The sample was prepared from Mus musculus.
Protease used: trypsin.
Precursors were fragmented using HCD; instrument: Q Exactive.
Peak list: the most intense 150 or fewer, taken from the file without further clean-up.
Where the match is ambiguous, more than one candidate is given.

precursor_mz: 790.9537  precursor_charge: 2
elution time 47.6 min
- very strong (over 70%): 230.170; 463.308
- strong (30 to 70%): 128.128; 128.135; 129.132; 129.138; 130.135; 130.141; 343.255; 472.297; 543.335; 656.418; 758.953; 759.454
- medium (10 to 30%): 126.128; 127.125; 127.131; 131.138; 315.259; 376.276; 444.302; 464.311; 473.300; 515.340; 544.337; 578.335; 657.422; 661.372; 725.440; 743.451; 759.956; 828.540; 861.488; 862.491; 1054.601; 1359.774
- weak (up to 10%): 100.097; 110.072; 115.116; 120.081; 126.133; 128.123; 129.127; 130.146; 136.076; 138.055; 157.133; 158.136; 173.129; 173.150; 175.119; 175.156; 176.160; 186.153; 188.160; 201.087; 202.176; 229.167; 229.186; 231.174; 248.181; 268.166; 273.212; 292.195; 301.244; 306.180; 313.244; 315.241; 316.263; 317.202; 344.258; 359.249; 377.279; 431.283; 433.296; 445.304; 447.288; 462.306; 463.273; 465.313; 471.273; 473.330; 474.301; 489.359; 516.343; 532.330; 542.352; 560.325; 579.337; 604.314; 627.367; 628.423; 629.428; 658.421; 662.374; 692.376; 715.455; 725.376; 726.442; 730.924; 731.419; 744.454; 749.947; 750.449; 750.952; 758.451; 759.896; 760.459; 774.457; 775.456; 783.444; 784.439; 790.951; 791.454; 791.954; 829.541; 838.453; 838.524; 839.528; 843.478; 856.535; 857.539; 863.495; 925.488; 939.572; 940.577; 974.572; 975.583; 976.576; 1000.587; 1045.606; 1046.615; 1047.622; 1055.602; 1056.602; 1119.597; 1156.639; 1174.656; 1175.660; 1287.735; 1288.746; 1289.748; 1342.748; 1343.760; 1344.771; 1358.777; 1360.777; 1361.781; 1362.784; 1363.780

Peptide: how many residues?
Residue count: 10.

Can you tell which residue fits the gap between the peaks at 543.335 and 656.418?
Taking the difference yields 113.083, in agreement with leucine or isoleucine (L/I), residue mass 113.084.

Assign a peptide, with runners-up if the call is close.
[TMT6plex]-LEAISIM[Oxidation]DSK[TMT6plex] - 99%

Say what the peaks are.
126.128: reporter ion; 126.133: reporter ion; 127.125: reporter ion; 127.131: reporter ion; 128.123: reporter ion; 128.128: reporter ion; 128.135: reporter ion; 129.127: reporter ion; 129.132: reporter ion; 129.138: reporter ion; 130.135: reporter ion; 130.141: reporter ion; 130.146: reporter ion; 131.138: reporter ion; 201.087: int EA; 230.170: whole tag; 231.174: whole tag isotope; 315.259: a1; 316.263: a1 isotope; 343.255: b1; 344.258: b1 isotope; 359.249: y1-NH3; 376.276: y1; 377.279: y1 isotope; 444.302: a2; 445.304: a2 isotope; 463.308: y2; 464.311: y2 isotope; 465.313: y2 2nd isotope; 472.297: b2; 473.300: b2 isotope; 474.301: b2 2nd isotope; 515.340: a3; 516.343: a3 isotope; 543.335: b3; 544.337: b3 isotope; 560.325: y3-H2O; 578.335: y3; 579.337: y3 isotope; 628.423: a4; 629.428: a4 isotope; 656.418: b4; 657.422: b4 isotope; 658.421: b4 2nd isotope; 661.372: y4-CH4SO; 662.374: y4-CH4SO isotope; 715.455: a5; 725.376: y4; 725.440: b5-H2O; 726.442: b5-H2O isotope; 743.451: b5; 744.454: b5 isotope; 758.953: precursor-CH4SO++; 759.454: precursor-CH4SO++ isotope; 759.956: precursor-CH4SO++ 2nd isotope; 760.459: precursor-CH4SO++ 3rd isotope; 774.457: y5-CH4SO; 775.456: y5-CH4SO isotope; 790.951: precursor++; 791.454: precursor++ isotope; 791.954: precursor++ 2nd isotope; 828.540: a6; 829.541: a6 isotope; 838.453: y5; 838.524: b6-H2O; 839.528: b6-H2O isotope; 856.535: b6; 857.539: b6 isotope; 861.488: y6-CH4SO; 862.491: y6-CH4SO isotope; 863.495: y6-CH4SO 2nd isotope; 925.488: y6; 939.572: b7-CH4SO; 940.577: b7-CH4SO isotope; 974.572: y7-CH4SO; 975.583: y7-CH4SO isotope; 1045.606: y8-CH4SO; 1046.615: y8-CH4SO isotope; 1047.622: y8-CH4SO 2nd isotope; 1054.601: b8-CH4SO; 1055.602: b8-CH4SO isotope; 1056.602: b8-CH4SO 2nd isotope; 1174.656: y9-CH4SO; 1175.660: y9-CH4SO isotope